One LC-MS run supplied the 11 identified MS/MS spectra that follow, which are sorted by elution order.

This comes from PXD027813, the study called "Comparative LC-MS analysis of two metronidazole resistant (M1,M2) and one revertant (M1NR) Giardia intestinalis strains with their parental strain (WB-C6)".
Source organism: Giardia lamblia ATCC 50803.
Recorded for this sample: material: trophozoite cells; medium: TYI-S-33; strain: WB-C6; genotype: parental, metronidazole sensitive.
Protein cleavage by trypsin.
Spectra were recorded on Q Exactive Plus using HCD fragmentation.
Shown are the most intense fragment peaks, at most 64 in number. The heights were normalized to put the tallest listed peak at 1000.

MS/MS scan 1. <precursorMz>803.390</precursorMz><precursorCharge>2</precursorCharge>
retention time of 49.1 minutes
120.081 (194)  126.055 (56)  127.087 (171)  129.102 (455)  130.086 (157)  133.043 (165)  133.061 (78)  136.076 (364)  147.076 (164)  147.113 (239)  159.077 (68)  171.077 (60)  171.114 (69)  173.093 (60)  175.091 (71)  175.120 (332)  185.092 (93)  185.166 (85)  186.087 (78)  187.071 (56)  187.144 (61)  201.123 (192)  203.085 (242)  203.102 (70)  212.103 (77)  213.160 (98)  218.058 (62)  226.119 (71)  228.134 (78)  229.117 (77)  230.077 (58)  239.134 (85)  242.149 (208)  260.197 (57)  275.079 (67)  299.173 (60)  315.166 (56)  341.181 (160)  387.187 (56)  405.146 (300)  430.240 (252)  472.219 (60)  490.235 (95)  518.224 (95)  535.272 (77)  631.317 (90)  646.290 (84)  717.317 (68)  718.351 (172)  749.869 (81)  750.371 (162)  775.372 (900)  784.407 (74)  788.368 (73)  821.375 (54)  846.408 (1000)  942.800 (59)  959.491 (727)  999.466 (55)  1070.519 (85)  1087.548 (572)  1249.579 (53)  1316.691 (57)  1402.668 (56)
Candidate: AMSDIQLAGSSNPSAR picked at isotope +1, probability 0.99
Modifications: none; Monoisotopic mass: 1603.7624 Da; Source protein: Dynein heavy chain, cytoplasmic (GL50803_0037985, A0A644F001); Location: 3149-3164
Matched peaks: int SA 159.077, a2 175.091, y1 175.120, int PS 185.092, int DI-CO 201.123, b2 203.085, int NP 212.103, int DI 229.117, int IQ 242.149, b4 405.146, y4 430.240, a5 490.235, b5 518.224, y11-H2O^2 535.272, y6 631.317, b6 646.290, y7 718.351, y8 775.372, y9 846.408, y10 959.491, y11-NH3 1070.519, y11 1087.548

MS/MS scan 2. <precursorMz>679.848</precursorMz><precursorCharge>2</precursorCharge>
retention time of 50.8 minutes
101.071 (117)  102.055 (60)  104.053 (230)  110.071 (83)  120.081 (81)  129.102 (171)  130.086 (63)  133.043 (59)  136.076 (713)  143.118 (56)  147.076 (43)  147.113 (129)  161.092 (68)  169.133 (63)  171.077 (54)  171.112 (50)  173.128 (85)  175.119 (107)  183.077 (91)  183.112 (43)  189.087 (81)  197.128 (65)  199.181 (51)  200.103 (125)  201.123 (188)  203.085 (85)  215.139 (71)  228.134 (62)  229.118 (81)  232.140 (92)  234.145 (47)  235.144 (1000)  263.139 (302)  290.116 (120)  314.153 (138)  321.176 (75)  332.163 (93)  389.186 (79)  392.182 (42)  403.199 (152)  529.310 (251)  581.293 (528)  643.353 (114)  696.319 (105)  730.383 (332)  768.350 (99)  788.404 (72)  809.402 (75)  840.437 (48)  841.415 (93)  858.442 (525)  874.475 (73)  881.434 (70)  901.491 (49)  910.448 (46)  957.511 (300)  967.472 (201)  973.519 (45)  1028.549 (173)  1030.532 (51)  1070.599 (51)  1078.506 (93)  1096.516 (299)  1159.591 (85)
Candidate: AQQELNWNQVK picked at isotope +1, probability 0.90
Modifications: none; Monoisotopic mass: 1356.6786 Da; Source protein: Uncharacterized protein (GL50803_00104139, A0A644EZ17); Location: 626-636
Matched peaks: immonium Q 101.071, immonium E 102.055, y1-H2O 129.102, y1-NH3 130.086, y1 147.113, b2-NH3 183.077, b2 200.103, y6 788.404, y7 901.491, y8 1030.532

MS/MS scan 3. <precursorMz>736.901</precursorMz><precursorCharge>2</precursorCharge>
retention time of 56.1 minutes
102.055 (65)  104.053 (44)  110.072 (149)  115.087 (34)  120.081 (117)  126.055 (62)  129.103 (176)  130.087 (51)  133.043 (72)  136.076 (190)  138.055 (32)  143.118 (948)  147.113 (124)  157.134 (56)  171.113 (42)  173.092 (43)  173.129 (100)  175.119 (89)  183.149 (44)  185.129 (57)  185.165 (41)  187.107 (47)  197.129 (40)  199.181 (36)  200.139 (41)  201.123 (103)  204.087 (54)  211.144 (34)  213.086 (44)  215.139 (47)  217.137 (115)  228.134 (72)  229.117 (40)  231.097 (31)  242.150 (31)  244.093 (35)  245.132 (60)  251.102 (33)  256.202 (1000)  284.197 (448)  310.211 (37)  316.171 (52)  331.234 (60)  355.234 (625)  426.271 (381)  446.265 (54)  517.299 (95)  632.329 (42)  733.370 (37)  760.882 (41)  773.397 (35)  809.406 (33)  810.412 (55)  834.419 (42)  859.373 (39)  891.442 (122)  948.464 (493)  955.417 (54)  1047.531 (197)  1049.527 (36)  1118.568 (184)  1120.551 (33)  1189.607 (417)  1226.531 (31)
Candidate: (+57.02)-IIAAVGGTTDADLAK, probability 0.90
Modifications: carbamidomethylation on the N-terminus; Monoisotopic mass: 1471.7882 Da; Source protein: Ribosomal protein P2 (GL50803_0016588, A8BCP0); Location: 26-40
Matched peaks: y1-H2O 129.103, y1-NH3 130.087, a1 143.118, y1 147.113, int IA-CO 157.134, b1 171.113, int IA 185.129, y2-H2O 200.139, y2-NH3 201.123, int AVG 228.134, int DL 229.117, int AAV 242.150, a2 256.202, b2 284.197, y3 331.234, b3 355.234, b4 426.271, y4 446.265, y5 517.299, y6 632.329, y7 733.370, y8 834.419, y9 891.442, y10 948.464, y11 1047.531, y12 1118.568, y13 1189.607

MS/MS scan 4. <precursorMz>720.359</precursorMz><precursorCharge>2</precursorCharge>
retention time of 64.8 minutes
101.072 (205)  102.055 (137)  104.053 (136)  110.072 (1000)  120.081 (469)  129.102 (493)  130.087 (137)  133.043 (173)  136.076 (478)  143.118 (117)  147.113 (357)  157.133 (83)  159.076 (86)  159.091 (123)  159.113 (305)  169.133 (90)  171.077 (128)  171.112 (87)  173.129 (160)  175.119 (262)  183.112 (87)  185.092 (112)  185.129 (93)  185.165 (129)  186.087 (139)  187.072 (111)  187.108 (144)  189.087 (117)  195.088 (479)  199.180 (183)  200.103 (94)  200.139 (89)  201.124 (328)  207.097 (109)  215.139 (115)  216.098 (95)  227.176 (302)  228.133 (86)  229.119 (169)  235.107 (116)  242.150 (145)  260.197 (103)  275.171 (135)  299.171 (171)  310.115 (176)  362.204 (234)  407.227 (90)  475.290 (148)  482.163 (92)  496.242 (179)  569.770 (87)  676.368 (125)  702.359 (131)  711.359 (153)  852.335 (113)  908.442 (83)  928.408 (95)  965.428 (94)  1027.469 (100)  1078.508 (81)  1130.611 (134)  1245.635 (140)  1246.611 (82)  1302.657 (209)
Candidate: HGN(+0.98)GDLEQILSGAK, probability 0.99
Modifications: deamidation on N3; Monoisotopic mass: 1438.7052 Da
Matched peaks: immonium Q 101.072, immonium E 102.055, immonium H 110.072, y1-H2O 129.102, y1-NH3 130.087, y1 147.113, b2 195.088, y2-H2O 200.139, y2-NH3 201.124, int SGA 216.098, y3 275.171, b3 310.115, y4 362.204, y5 475.290, b5 482.163, p-H2O^2 711.359, b9 965.428, b10 1078.508, y11 1130.611, y12 1245.635, y13 1302.657

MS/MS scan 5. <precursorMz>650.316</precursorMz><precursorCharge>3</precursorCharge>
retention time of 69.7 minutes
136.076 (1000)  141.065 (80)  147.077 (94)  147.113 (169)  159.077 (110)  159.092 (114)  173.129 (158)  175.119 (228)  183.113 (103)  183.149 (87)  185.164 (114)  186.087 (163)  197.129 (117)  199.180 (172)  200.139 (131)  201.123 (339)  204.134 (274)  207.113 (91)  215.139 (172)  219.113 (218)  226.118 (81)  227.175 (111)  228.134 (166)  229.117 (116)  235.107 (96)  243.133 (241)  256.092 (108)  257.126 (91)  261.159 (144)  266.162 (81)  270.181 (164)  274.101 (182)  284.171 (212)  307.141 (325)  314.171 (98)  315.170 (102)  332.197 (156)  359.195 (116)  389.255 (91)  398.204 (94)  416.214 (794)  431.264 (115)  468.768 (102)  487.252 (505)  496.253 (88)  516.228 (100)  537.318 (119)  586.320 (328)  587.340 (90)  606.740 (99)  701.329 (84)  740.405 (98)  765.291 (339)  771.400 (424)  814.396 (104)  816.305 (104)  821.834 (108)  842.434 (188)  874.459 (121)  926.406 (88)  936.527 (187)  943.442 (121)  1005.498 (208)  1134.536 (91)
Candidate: ASDIEANLEYAGQVAPDGK picked at isotope +1, probability 0.99
Modifications: none; Monoisotopic mass: 1946.9222 Da; Source protein: Ankyrin repeat protein 1 (GL50803_009720, A8B5M0); Location: 816-834
Matched peaks: immonium Y 136.076, b2-H2O 141.065, y1 147.113, b2 159.077, int AN 186.087, int NL-CO 200.139, int DI-CO 201.123, y2 204.134, int YA-CO 207.113, int IE-CO 215.139, int NL 228.134, int DI 229.117, int YA 235.107, int IE 243.133, b3-H2O 256.092, int AGQ 257.126, b3 274.101, int IEA 314.171, y4-H2O 398.204, y4 416.214, y5 487.252, b5 516.228, y6 586.320, y8 771.400, b8 814.396, y9 842.434, b9-NH3 926.406, b9 943.442, y10 1005.498, y11 1134.536

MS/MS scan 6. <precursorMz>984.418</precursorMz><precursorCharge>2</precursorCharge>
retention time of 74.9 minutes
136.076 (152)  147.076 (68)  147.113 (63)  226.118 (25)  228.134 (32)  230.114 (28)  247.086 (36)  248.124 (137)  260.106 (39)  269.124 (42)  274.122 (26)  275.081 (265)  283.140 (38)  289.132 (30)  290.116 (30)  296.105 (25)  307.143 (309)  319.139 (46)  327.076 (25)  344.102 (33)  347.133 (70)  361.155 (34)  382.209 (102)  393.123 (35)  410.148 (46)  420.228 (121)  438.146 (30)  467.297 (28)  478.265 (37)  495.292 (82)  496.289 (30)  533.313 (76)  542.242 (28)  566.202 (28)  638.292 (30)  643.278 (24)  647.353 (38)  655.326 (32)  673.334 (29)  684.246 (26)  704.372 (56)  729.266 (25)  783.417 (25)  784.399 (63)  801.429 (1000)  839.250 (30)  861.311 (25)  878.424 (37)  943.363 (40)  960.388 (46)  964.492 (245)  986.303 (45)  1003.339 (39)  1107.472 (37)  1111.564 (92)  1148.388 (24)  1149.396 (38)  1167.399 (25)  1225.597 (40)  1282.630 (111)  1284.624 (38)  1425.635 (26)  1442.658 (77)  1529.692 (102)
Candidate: GGC(+57.02)YSC(+57.02)GNFYPGNLIC(+57.02)K picked at isotope +1, probability 0.99
Modifications: carbamidomethylation on C3, carbamidomethylation on C6 and carbamidomethylation on C16; Monoisotopic mass: 1965.8172 Da; Source protein: High cysteine membrane protein VSP-like (GL50803_00115066, A8BM49); Location: 91-107
Matched peaks: immonium Y 136.076, y1 147.113, int NL 228.134, a3 247.086, int PGN 269.124, int IC(+57.02) 274.122, b3 275.081, y2-H2O 289.132, y2-NH3 290.116, y2 307.143, int GNF 319.139, int PGNL 382.209, a4 410.148, y3 420.228, b4 438.146, int PGNLI 495.292, y4 533.313, y5 647.353, int PGNLIC(+57.02) 655.326, y6 704.372, y7-NH3 784.399, y7 801.429, b8-NH3 839.250, y8 964.492, b9-NH3 986.303, b9 1003.339, y9 1111.564, b10-H2O 1148.388, b10-H2O isotope 1149.396, y10 1225.597, y11 1282.630, y12-NH3 1425.635, y12 1442.658, y13 1529.692

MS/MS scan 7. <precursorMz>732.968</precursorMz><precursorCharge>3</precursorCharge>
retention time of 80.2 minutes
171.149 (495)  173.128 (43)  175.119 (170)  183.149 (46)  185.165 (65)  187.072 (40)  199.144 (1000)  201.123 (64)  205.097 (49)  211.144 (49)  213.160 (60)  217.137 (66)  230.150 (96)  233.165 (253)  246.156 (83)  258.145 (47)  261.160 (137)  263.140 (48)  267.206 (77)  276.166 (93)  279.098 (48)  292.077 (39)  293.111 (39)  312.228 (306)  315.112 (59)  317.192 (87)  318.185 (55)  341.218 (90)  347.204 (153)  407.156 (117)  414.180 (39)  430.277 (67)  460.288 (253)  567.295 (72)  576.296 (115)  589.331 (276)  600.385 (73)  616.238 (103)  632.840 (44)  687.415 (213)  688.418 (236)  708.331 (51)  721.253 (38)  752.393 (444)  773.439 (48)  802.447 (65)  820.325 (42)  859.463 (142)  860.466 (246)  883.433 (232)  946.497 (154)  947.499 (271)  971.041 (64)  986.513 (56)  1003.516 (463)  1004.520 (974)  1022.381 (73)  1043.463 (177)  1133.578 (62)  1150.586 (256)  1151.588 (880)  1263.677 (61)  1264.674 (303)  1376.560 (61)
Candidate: YDQPGC(+57.02)VSDMC(+57.02)MYEIATR picked at isotope +1, probability 0.99
Modifications: carbamidomethylation on C6 and carbamidomethylation on C11; Monoisotopic mass: 2194.8792 Da; Source protein: Ankyrin repeat protein 1 (GL50803_0017053, A8BNS7); Location: 77-94
Matched peaks: y1 175.119, y2 276.166, b2 279.098, int PGC(+57.02) 315.112, y3 347.204, b3 407.156, int PGC(+57.02)V 414.180, y4 460.288, y5 589.331, int PGC(+57.02)VSD 616.238, b6 721.253, y6 752.393, b7 820.325, y7 883.433, b9 1022.381, y8 1043.463, y11 1376.560

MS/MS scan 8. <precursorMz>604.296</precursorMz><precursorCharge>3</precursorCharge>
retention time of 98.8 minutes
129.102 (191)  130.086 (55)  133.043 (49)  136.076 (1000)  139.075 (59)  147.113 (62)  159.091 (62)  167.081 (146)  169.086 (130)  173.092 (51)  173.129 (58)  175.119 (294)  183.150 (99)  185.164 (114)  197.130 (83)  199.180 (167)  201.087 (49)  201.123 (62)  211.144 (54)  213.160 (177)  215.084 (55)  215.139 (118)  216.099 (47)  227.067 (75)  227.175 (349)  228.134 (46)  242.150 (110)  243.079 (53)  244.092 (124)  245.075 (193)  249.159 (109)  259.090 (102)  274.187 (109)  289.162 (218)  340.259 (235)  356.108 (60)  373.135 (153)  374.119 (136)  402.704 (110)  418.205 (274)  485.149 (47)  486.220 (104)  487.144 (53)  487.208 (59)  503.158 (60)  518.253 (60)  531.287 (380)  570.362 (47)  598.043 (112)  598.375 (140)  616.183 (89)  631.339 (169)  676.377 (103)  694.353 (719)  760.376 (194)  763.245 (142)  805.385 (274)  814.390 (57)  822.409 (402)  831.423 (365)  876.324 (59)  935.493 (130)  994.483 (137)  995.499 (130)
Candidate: DQEISQLYAELDEVR picked at isotope +3, probability 0.98
Modifications: none; Monoisotopic mass: 1806.8636 Da; Source protein: Ankyrin repeat protein 1 (GL50803_0010219, A8BKY2); Location: 568-582
Matched peaks: immonium Y 136.076, y1 175.119, a2 216.099, b2-NH3 227.067, b2 244.092, y2 274.187, b3-NH3 356.108, b3 373.135, b4 486.220, y4 518.253, y5 631.339, y6 760.376, b7 814.390, y7 831.423, y8 994.483

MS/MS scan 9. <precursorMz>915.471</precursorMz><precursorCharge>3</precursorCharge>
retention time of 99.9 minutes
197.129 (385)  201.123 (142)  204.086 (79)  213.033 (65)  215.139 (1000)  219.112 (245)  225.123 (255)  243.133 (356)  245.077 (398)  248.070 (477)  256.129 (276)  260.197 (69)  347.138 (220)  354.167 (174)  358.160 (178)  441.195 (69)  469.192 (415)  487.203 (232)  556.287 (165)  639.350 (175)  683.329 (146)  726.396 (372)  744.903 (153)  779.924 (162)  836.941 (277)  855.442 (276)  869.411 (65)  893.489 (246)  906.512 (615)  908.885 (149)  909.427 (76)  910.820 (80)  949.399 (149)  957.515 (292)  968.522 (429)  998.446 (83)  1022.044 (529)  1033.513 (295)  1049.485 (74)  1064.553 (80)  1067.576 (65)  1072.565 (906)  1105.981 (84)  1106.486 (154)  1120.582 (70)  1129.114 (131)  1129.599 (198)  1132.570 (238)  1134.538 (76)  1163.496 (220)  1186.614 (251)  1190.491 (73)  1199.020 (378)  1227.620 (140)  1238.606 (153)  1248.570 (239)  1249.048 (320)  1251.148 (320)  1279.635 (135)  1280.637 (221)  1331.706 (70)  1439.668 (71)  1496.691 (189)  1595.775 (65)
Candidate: EIEDLTEQLNARPNVDPAVFTMLK picked at isotope +1, probability 0.99
Modifications: none; Monoisotopic mass: 2742.3898 Da; Source protein: Uncharacterized protein (GL50803_0017249, A8BAF5); Location: 827-850
Matched peaks: a2 215.139, b2-H2O 225.123, b2 243.133, int ED 245.077, y2 260.197, b3-H2O 354.167, int IED 358.160, b4-H2O 469.192, b4 487.203, y5 639.350, b6-H2O 683.329, y14^2 779.924, y15^2 836.941, y16^2 893.489, y8 906.512, y17^2 957.515, y18^2 1022.044, y19^2 1072.565, y20-NH3^2 1120.582, y20^2 1129.114, y21^2 1186.614, b11-H2O 1238.606, y22^2 1251.148, y12 1331.706

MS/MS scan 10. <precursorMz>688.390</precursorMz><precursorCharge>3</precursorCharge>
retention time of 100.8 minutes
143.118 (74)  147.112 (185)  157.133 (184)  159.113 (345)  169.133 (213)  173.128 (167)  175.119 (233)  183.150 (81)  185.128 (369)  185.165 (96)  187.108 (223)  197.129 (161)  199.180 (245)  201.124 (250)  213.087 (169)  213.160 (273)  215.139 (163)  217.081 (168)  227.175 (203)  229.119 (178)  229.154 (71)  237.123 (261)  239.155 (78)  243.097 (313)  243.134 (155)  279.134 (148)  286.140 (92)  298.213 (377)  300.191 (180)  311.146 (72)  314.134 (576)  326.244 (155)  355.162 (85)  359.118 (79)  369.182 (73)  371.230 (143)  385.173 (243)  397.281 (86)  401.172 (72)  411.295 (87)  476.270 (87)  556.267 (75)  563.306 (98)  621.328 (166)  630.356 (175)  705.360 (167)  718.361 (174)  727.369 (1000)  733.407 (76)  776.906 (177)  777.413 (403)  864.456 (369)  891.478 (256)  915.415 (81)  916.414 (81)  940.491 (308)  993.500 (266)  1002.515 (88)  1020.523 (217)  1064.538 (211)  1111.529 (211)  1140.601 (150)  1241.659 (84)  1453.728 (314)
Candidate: LAIIVVPDTSIDDTLAHLR picked at isotope +1, probability 0.99
Modifications: none; Monoisotopic mass: 2061.1470 Da; Source protein: Dynein heavy chain (GL50803_0093736, A8BNB4); Location: 2352-2370
Matched peaks: a2 157.133, y1 175.119, b2 185.128, b3 298.213, int PDT 314.134, int IIV 326.244, int AIIV 397.281, b4 411.295, y11^2 621.328, y13-H2O^2 718.361, y13^2 727.369, y14^2 776.906, y14^2 isotope 777.413, y8 940.491, y10 1140.601, y11 1241.659, y13 1453.728

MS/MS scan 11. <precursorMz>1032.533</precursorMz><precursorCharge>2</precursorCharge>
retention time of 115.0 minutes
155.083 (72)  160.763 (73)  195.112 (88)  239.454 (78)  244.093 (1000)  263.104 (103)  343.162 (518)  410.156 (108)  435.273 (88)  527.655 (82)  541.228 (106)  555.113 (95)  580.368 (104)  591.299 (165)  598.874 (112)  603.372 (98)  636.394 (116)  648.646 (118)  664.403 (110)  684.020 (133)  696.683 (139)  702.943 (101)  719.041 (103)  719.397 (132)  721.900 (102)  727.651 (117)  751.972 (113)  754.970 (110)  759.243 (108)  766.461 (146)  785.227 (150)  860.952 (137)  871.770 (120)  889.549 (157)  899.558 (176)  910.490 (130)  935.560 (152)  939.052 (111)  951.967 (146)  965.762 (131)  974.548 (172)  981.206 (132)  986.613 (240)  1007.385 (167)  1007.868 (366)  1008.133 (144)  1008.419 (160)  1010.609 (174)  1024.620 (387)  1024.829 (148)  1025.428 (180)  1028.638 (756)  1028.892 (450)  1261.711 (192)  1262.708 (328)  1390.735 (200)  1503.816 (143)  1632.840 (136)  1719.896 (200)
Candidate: DQVSELESSLAALKDELSK picked at isotope +2, probability 0.99
Modifications: none; Monoisotopic mass: 2061.0477 Da; Source protein: Ankyrin repeat protein 1 (GL50803_0041212, A0A644EYT1); Location: 1370-1388
Matched peaks: b2 244.093, b3 343.162, b5-H2O 541.228, y5 591.299, y6 719.397, y9 974.548, y12 1261.711, y12 isotope 1262.708, y13 1390.735, y14 1503.816, y15 1632.840, y16 1719.896